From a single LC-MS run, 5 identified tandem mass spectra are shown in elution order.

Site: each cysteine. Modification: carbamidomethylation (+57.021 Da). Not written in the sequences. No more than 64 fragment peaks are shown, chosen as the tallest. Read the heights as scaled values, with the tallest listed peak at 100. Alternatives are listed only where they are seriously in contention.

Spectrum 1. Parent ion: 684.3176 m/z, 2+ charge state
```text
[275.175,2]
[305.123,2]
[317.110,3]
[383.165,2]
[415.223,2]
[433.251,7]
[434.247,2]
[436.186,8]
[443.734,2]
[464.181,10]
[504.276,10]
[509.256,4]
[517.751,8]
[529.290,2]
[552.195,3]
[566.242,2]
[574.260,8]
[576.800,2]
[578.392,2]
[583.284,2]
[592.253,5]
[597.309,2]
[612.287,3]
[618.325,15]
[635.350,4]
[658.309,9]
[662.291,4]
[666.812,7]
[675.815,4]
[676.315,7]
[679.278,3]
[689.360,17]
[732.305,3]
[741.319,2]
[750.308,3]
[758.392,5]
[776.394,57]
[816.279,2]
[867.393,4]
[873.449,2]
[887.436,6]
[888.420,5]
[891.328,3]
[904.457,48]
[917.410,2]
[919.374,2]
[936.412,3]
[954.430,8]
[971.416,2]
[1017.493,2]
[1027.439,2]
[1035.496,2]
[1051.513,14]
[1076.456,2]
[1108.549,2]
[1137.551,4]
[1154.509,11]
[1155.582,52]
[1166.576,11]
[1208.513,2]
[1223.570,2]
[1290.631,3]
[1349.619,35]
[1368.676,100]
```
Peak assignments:
mz,ion
275.18,y3 +GAK
433.25,y5 +SA
504.28,y6 +A
618.33,y7 +N
689.36,y8 +A
776.39,y9 +S
904.46,y10 +Q
1051.51,y11 +F
1108.55,y12 +G
583.28,y13^2+ +G
317.11,b4
464.18,b5 +F
679.28,b7 +QS
750.31,b8 +A
415.22,y5-18
758.39,y9-18
887.44,y10-17
517.75,y11-17^2+
732.31,b8-18
436.19,a5
675.82,p-17^2+
Best hit: SDGGFQSANASAGAK
Match confidence: high, 99%
Calculated monoisotopic mass: 1366.6113 Da
Share of listed intensity explained: 41%
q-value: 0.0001
Residues the ladder does not order: S1-D2, S11-A12, G13-K15

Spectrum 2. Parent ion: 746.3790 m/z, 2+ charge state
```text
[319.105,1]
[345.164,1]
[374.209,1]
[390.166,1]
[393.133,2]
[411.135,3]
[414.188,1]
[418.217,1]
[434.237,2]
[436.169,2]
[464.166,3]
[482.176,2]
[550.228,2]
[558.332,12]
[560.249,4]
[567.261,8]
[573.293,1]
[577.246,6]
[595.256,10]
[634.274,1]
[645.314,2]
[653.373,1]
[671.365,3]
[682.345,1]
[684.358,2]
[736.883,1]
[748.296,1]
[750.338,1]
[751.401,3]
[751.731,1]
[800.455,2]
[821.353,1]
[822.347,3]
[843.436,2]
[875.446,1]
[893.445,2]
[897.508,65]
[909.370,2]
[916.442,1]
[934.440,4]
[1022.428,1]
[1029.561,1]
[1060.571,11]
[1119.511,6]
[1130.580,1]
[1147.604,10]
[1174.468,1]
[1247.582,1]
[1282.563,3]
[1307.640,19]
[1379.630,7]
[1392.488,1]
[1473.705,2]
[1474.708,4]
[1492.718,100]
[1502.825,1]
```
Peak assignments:
mz,ion
558.33,y5
800.46,y7 +EL
897.51,y8 +P
1060.57,y9 +Y
1147.60,y10 +S
1307.64,y11 +C
345.16,b3 +IAC
595.26,b5 +SY
821.35,b7 +PE
934.44,b8 +L
1130.58,y10-17
645.31,y11-18^2+
577.25,b5-18
567.26,a5
390.17,internal-YPE
411.14,internal-CSY
482.18,internal-ACSY
Best hit: IACSYPELPQSVK
Match confidence: high, 99%
Calculated monoisotopic mass: 1490.7439 Da
Share of listed intensity explained: 47%
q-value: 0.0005
Residues the ladder does not order: I1-A2, P9-K13

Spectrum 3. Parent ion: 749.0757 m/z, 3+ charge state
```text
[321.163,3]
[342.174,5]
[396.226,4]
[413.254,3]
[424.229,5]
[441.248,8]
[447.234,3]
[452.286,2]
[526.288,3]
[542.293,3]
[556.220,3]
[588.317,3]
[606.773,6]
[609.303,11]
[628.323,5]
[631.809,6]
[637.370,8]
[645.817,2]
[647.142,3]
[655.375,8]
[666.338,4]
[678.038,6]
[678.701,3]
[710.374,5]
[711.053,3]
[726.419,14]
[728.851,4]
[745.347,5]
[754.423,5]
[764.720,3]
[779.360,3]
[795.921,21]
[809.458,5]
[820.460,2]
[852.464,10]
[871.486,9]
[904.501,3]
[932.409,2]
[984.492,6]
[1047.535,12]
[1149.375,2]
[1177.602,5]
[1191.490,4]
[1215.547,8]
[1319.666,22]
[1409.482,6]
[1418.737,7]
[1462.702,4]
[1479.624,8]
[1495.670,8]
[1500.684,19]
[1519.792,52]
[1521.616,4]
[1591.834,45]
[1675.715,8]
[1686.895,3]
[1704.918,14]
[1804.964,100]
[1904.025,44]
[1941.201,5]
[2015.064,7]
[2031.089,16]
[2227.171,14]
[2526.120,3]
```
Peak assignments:
mz,ion
609.30,y5
1047.54,y9
588.32,y10^2+ +K
1319.67,y12 +GS
1418.74,y13 +V
1519.79,y14 +T
795.92,y15^2+ +A
852.46,y16^2+ +L
1804.96,y17 +T
1904.03,y18 +V
678.04,y19^3+ +Q
711.05,y20^3+ +V
342.17,b4
441.25,b5 +V
542.29,b6 +T
655.38,b7 +L
726.42,b8 +A
1686.90,y16-17
820.46,y16-64^2+
2015.06,y19-17
637.37,b7-18
809.46,b9-18
413.25,a5
Best hit: GGVQVTLATVGSKPNNIVTM[+15.9949]SR
Match confidence: fairly high, 90%
Calculated monoisotopic mass: 2244.1896 Da
Share of listed intensity explained: 57%
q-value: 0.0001
Residues the ladder does not order: G11-S12, P14-I17, V18-R22

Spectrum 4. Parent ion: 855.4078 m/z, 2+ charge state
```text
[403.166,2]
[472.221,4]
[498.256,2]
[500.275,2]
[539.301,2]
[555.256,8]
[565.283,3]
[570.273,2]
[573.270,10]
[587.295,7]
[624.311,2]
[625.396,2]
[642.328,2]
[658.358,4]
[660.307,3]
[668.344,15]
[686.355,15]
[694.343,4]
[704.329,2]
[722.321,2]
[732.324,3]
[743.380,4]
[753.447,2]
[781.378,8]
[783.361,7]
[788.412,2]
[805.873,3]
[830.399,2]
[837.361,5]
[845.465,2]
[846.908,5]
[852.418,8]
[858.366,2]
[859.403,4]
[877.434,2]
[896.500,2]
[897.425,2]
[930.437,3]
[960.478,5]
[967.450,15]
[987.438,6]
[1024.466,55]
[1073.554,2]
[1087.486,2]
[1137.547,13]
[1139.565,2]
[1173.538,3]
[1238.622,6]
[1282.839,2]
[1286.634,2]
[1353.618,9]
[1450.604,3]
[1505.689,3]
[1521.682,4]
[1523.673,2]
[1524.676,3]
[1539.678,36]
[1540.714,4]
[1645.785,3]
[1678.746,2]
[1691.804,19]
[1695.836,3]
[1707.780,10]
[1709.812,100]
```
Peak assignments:
mz,ion
694.34,y6
781.38,y7 +S
852.42,y8 +A
967.45,y9 +D
1024.47,y10 +G
1137.55,y11 +I
1353.62,y13 +DT
805.87,y15^2+ +AW
472.22,b4
573.27,b5 +T
686.36,b6 +I
743.38,b7 +G
1450.60,b14
788.41,y8-64
1073.55,y11-64
1521.68,y14-18
555.26,b5-18
668.34,b6-18
658.36,a6
846.91,p-17^2+
1709.81,p
Best hit: VAWDTIGDASESAM[+15.9949]IK
Match confidence: high, 99%
Calculated monoisotopic mass: 1708.7978 Da
Share of listed intensity explained: 62%
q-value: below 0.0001
Residues the ladder does not order: A2-W3, E11-M14, I15-K16

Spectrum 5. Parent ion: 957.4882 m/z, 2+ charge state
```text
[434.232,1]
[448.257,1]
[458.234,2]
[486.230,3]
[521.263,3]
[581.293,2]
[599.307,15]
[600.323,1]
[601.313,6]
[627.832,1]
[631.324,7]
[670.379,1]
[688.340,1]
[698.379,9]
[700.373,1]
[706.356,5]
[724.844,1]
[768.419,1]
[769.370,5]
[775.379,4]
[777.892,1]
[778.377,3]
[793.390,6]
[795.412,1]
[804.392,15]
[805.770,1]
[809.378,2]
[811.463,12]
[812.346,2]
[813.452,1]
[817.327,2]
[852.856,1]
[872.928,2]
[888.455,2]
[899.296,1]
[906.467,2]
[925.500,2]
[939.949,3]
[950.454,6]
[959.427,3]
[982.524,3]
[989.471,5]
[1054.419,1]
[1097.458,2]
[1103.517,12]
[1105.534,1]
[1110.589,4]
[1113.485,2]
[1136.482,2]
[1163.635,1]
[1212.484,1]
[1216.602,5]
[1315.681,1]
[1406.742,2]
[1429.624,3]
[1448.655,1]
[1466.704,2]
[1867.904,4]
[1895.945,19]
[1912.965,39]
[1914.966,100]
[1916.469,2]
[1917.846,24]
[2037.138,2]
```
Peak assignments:
mz,ion
434.23,y4
521.26,y5 +S
804.39,y7 +PW
989.47,y9 +GQ
1103.52,y10 +N
1216.60,y11 +L
1315.68,y12 +V
599.31,b6
698.38,b7 +V
811.46,b8 +L
925.50,b9 +N
982.52,b10 +G
1110.59,b11 +Q
486.23,y9-18^2+
706.36,y13-17^2+
581.29,b6-18
670.38,a7
Best hit: AVEGEIVLNGQPWSDATK
Match confidence: fairly high, 90%
Calculated monoisotopic mass: 1912.9531 Da
Share of listed intensity explained: 26%
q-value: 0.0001
Residues the ladder does not order: A1-I6, P12-W13, D15-K18

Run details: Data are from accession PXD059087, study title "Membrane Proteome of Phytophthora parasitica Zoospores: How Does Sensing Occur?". Species sampled: Phytophthora nicotianae. Flagella and cell bodies separated, membrane proteins enriched (Mem-PER kit), SDS-PAGE gel bands trypsin-digested, C18 desalted; nanoElute C18 Aurora column, timsTOF Pro, positive DDA-PASEF, PEAKS label-free quantification. Sample conditions: material: zoospore flagella membrane fraction; time: zoospore stage; medium: V8 liquid medium, then 2% water agar for 7 days, zoospores released in water; extract: membrane-enriched (Mem-PER), SDS-PAGE gel band in-gel tryptic digest. Proteins were proteolysed with trypsin. Data acquired on timsTOF Pro.